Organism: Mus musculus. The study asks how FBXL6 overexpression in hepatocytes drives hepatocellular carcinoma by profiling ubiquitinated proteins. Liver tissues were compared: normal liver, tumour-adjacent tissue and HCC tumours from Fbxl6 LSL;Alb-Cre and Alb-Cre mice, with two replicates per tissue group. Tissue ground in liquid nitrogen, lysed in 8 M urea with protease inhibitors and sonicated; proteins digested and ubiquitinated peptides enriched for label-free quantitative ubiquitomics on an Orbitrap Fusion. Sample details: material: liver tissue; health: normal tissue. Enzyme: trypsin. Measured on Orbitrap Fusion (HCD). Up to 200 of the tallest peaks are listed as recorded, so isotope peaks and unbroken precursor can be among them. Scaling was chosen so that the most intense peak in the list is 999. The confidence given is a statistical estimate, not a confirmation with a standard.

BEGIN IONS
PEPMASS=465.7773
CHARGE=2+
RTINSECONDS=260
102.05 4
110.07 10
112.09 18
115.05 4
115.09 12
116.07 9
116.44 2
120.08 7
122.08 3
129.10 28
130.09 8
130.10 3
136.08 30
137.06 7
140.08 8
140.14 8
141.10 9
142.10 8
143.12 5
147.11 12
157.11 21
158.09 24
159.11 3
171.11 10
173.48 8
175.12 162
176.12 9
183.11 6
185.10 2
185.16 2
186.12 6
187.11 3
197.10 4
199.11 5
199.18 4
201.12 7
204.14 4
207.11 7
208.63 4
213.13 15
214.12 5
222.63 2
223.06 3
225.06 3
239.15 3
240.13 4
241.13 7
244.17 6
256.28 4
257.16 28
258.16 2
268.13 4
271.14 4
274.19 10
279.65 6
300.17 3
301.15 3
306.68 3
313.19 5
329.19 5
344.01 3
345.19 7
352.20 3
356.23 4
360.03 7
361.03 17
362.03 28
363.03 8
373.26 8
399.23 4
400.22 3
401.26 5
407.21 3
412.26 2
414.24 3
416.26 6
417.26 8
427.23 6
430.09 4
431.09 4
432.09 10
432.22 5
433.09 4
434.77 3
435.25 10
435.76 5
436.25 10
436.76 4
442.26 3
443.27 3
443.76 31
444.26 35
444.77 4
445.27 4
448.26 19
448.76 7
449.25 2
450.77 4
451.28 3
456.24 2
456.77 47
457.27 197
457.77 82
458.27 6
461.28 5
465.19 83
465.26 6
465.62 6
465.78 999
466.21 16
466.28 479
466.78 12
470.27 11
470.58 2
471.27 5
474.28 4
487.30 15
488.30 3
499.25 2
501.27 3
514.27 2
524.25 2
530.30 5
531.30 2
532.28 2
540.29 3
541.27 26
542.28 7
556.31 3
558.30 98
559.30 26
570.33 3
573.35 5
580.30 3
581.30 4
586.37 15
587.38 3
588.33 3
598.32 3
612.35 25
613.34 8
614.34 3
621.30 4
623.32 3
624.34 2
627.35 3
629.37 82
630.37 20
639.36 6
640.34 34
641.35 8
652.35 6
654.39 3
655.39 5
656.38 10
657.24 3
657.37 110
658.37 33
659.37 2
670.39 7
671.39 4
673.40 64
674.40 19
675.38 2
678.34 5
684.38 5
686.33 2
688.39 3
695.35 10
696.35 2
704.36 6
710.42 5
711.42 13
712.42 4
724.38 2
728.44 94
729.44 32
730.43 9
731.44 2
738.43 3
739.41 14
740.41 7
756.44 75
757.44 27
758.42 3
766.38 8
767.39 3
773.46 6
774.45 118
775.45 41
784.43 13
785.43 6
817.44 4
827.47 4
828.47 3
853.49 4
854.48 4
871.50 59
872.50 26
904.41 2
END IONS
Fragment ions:
mz,ion
175.12,y1 +R
274.19,y2 +V
373.26,y3 +V
487.30,y4 +N
586.37,y5 +V
673.40,y6 +S
774.45,y7 +T
345.19,b3 +RTS
444.26,b4 +V
222.63,b4^2
558.30,b5 +N
279.65,b5^2
657.37,b6 +V
329.19,b6^2
756.44,b7 +V
157.11,y1-H2O
158.09,y1-NH3
257.16,y2-NH3
356.23,y3-NH3
470.27,y4-NH3
655.39,y6-H2O
241.13,b2-NH3
427.23,b4-NH3
214.12,b4-NH3^2
540.29,b5-H2O
541.27,b5-NH3
271.14,b5-NH3^2
639.36,b6-H2O
640.34,b6-NH3
738.43,b7-H2O
739.41,b7-NH3
416.26,a4
530.30,a5
629.37,a6
728.44,a7
456.77,p-H2O^2
457.27,p-NH3^2
465.78,p^2
159.11,internal SV-CO
187.11,internal SV
301.15,internal SVN
313.19,internal VNV
400.22,internal SVNV
412.26,internal VNVV
112.09,Imm-R-NH3
176.12,y1+i
258.16,y2-NH3+i
445.27,b4+i
457.77,p-NH3^2+i
458.27,p-NH3^2+2i
466.28,p^2+i
466.78,p^2+2i
488.30,y4+i
542.28,b5-NH3+i
559.30,b5+i
630.37,a6+i
641.35,b6-NH3+i
658.37,b6+i
659.37,b6+2i
674.40,y6+i
729.44,a7+i
740.41,b7-NH3+i
757.44,b7+i
775.45,y7+i
ID: RTSVNVVR
Match confidence: high
Also possible: none close
Mods: none | Elemental formula: C38H71N15O12 | Calculated mass: 929.5407 Da | Explained intensity: 76% | Bond coverage: 7 of 7 | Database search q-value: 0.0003 | Protein: Carbamoyl-phosphate synthase [ammonia], mitochondrial (Cps1, Q8C196) | Species: Mus musculus | Observed mass: 929.540 Da